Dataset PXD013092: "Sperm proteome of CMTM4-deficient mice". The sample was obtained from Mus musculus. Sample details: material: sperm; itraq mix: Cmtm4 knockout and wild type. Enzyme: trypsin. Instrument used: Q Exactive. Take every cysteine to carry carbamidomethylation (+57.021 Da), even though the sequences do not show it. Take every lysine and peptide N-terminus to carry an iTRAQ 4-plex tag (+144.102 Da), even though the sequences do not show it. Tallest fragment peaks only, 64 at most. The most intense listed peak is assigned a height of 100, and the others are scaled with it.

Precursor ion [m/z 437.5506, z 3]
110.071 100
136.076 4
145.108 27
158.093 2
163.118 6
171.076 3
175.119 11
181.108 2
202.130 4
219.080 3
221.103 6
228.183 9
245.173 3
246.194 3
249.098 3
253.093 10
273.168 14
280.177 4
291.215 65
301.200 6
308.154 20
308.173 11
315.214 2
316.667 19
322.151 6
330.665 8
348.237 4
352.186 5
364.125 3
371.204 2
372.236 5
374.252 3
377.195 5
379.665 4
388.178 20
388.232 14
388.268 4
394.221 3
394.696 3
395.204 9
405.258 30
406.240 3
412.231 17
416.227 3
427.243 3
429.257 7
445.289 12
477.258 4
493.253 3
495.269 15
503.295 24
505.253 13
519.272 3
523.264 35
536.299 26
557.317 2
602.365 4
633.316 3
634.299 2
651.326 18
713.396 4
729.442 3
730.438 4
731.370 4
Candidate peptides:
1. YSQHDMNK, probability 99%
Chemical formula: C50[13C]6H87N15[15N]2O17S; Theoretical neutral mass: 1309.6329 Da; Precursor mass error: -2.2 ppm; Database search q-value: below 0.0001; Species: Mus musculus
Assigned peaks: 110.071 is imm H, 136.076 is imm Y, 145.108 is whole tag, 253.093 is internal HD, 280.177 is a1, 291.215 is y1, 308.173 is b1, 322.151 is b4-17^2+, 330.665 is b4^2+, 377.195 is b2-18, 379.665 is b5-17^2+, 388.178 is b5^2+, 388.232 is y2-17, 394.696 is y5^2+, 395.204 is b2, 405.258 is y2, 495.269 is a3, 505.253 is b3-18, 519.272 is y3-17, 523.264 is b3, 536.299 is y3, 633.316 is y4-18, 634.299 is y4-17, 651.326 is y4